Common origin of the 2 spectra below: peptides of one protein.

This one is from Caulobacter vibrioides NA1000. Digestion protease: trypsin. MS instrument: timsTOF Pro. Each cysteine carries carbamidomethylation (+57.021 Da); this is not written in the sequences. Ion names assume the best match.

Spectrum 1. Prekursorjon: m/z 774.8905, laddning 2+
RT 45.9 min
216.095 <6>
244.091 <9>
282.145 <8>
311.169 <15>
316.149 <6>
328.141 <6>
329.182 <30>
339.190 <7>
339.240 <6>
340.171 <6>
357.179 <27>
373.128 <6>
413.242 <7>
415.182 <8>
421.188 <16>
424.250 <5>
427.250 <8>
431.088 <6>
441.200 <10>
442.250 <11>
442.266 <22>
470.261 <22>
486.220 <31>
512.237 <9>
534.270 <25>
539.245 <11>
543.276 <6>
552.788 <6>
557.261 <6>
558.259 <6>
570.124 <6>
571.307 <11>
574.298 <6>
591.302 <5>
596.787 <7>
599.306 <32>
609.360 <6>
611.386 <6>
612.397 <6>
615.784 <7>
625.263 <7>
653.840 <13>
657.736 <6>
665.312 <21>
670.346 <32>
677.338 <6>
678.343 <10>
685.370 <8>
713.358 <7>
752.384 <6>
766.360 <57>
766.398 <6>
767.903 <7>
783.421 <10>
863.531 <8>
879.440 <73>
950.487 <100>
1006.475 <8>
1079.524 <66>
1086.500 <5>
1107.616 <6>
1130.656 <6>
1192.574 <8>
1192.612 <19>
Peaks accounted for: 950.487 [y8]; 879.440 [y7]; 1079.524 [y9]; 766.360 [y6]; 599.306 [b6]; 670.346 [b7]; 329.182 [a4]; 357.179 [b4]; 534.270 [y4]; 470.261 [b5]; 442.266 [a5]; 665.312 [y5]; 1192.612 [y10]; 421.188 [y3]; 571.307 [a6]; 783.421 [b8]; 244.091 [b3]; 413.242 [int DALL]; 216.095 [a3]
Ranking:
1) GDALLEALTMLMDR, probability 99%

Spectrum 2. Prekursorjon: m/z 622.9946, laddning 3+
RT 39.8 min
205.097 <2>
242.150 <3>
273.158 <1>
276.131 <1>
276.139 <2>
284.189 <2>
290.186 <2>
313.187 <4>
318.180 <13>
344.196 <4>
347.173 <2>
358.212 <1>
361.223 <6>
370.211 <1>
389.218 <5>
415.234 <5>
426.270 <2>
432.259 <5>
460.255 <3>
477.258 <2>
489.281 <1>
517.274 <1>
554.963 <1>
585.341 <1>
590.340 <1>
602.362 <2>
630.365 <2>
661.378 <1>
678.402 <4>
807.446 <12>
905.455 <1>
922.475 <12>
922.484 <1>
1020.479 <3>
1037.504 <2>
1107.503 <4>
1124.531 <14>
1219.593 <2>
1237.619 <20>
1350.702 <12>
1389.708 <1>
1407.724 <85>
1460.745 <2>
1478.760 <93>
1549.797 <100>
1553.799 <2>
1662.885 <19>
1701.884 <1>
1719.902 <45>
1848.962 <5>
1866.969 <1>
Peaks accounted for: 1549.797 [y14]; 1478.760 [y13]; 1407.724 [y12]; 1719.902 [y16]; 1237.619 [y10]; 1662.885 [y15]; 1124.531 [y9]; 318.180 [b3]; 1350.702 [y11]; 922.475 [y7]; 807.446 [y6]; 361.223 [a4]; 389.218 [b4]; 432.259 [a5]; 313.187 [int GLAA]; 1107.503 [y9-17]; 678.402 [y5]; 460.255 [b5]; 1020.479 [y8-17]; 242.150 [int GLA]; 602.362 [a7]; 1037.504 [y8]; 290.186 [a3]; 205.097 [b2]; 1460.745 [y13-18]; 477.258 [y3-17]; 630.365 [b7]; 1866.969 [precursor]; 905.455 [y7-17]; 590.340 [y4-17]; 1389.708 [y12-18]; 489.281 [a6]; 1701.884 [y16-18]; 554.963 [y15^3+]; 517.274 [b6]; 661.378 [y5-17]
Ranking:
1) FGLAAGLISDDEALYRR, probability 99%

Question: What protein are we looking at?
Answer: N-succinylglutamate 5-semialdehyde dehydrogenase 1 (astD1, Q9AAL5).

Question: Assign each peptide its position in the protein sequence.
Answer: GDALLEALTMLMDR (280-293), FGLAAGLISDDEALYRR (389-405).

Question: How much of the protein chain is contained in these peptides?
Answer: Out of 472 residues, 31; that is 7%.